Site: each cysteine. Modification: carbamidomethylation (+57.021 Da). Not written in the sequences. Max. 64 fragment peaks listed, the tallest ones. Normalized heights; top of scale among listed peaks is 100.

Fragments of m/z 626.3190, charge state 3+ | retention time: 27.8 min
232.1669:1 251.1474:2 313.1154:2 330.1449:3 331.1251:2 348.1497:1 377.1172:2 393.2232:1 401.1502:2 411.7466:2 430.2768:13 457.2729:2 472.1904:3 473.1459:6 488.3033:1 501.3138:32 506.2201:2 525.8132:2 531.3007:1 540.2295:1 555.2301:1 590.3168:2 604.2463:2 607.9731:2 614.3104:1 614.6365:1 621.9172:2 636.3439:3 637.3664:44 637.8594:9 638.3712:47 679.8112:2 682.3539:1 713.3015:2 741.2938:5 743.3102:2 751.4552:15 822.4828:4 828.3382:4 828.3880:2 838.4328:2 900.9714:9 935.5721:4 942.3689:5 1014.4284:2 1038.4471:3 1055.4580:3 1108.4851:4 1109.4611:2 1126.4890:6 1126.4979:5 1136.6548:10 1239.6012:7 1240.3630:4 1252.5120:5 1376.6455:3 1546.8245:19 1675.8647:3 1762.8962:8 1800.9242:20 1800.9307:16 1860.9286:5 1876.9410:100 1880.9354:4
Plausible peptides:
#1 GGSECIHSNLAIHAAIAR, probability 0.65
#2 GGSECIHSNLALHAAIAR, probability 0.30
These differ only by I and L, which have the same mass.
Identified fragments, assuming the first: 313.12: b4-H2O, 331.13: b4, 393.22: int AIHA, 411.75: y8(2+), 430.28: y4, 473.15: b5-H2O, 501.31: y5, 555.23: b11-NH3(2+), 604.25: b6, 637.37: y12(2+), 638.37: y6, 679.81: b13-H2O(2+), 713.30: a7, 741.29: b7, 751.46: y7, 822.48: y8, 828.34: b8, 838.43: y15(2+), 935.57: y9, 942.37: b9, 1038.45: b10-NH3, 1055.46: b10, 1108.49: b11-H2O, 1109.46: b11-NH3, 1126.50: b11, 1136.65: y11, 1239.60: b12, 1376.65: b13, 1546.82: y14, 1675.86: y15, 1762.90: y16, 1876.94: prec

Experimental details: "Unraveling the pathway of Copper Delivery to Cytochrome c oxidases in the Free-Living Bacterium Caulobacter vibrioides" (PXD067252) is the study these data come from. The biological material was derived from Caulobacter vibrioides NA1000. Proteins were proteolysed with trypsin. Tandem mass spectra were obtained on timsTOF Pro.